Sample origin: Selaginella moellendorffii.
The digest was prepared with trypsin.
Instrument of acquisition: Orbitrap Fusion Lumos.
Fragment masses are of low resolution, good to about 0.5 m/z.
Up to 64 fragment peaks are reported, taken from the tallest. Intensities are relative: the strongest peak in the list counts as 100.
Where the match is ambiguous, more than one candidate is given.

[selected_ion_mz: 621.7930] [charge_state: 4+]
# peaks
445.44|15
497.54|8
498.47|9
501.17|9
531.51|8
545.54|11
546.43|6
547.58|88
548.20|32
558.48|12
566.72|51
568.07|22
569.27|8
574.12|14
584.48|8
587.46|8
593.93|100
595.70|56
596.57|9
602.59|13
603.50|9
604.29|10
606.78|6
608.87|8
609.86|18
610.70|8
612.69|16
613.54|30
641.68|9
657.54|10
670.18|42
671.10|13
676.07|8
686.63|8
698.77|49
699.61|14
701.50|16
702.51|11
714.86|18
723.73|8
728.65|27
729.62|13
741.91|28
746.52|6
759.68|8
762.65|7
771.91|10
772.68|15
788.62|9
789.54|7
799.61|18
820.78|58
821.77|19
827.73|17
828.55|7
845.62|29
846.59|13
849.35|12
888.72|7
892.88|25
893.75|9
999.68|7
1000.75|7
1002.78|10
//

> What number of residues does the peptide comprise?
A total of 22 residues.

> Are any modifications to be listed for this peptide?
None to report.

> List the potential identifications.
  EHTYAVSGPFGGFPTEPDYEKR (99%)

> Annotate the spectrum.
547.58	y_14 3+
820.78	y_14 2+
595.70	y_4 or y_16 3+
566.72	y_15 3+
698.77	y_12 2+
670.18	y_11 2+
845.62	b_8
892.88	y_16 2+
701.50	b_6
574.12	b_11 2+
846.59	b_8 M+1
602.59	b_12 2+ or b_5
849.35	y_15 2+
545.54	b_10 2+
788.62	b_7
641.68	y_10 2+
676.07	b_13 2+
584.48	b_5-H2O
531.51	b_4

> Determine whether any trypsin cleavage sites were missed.
1 left uncut: after K21.

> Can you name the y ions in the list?
y10, y11, y12, y14, y15 and y16.

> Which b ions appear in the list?
b4, b6, b7, b8, b10, b11 and b13.